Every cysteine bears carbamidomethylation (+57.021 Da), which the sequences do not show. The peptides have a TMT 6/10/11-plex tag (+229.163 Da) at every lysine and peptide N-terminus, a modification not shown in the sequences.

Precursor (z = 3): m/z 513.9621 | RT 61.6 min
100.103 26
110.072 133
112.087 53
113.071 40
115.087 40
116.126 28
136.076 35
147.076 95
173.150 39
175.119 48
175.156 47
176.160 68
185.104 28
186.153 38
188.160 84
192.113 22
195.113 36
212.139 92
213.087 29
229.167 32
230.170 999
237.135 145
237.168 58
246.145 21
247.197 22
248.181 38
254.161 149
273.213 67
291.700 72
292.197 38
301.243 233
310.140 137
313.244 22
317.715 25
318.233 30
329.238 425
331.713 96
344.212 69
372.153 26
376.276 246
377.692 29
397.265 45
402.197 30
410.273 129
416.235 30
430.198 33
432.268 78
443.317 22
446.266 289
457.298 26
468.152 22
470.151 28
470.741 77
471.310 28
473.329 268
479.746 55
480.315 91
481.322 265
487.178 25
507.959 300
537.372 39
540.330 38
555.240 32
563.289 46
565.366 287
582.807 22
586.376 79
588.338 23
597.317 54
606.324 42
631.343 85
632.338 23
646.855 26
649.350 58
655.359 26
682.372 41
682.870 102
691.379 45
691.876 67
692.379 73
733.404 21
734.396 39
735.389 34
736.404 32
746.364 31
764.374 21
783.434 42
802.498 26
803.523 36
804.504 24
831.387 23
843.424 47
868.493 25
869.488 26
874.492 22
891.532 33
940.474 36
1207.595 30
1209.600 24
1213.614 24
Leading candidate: VPRPPDCP(ox)K
Certainty: 90%
Mods: oxidation on P8 | Molecular formula: C62[13C]8H116N16[15N]2O18S | Calculated mass: 1538.8645 Da | Precursor mass error: -0.0 ppm | Explained intensity: 49% | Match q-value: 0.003 | Stretches of unproven order: P2-R3, C7-P8
Peak identities: y1 (376.28), y3 (649.35), y4 (764.37), y6^2 (479.75), y8^2 (606.32), b1 (329.24), b3^2 (291.70), b6 (891.53), b6^2 (446.27), b8^2 (582.81), y2-H2O (471.31), y3-H2O (631.34), y4-H2O (746.36), y5-H2O (843.42), y6-H2O (940.47), y6-H2O^2 (470.74), y8-H2O^2 (597.32), b3-NH3 (565.37), b4-NH3^2 (331.71), b6-NH3 (874.49), a1 (301.24), p-H2O^3 (507.96), PPD internal (310.14), R-NH3 immonium (112.09), cleaved tag (230.17)

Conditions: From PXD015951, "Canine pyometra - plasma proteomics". The sample was obtained from Canis lupus familiaris. Plasma proteome profiles of dogs with pyometra, a uterine inflammatory disease from secondary bacterial infection, were compared with clinically healthy dogs. Six healthy and six affected bitches were analysed with TMT sixplex labelling, with a pooled internal standard in each set. Conditions of this sample: material: blood plasma. Cleaved with trypsin. For these measurements the instrument was Q Exactive Plus.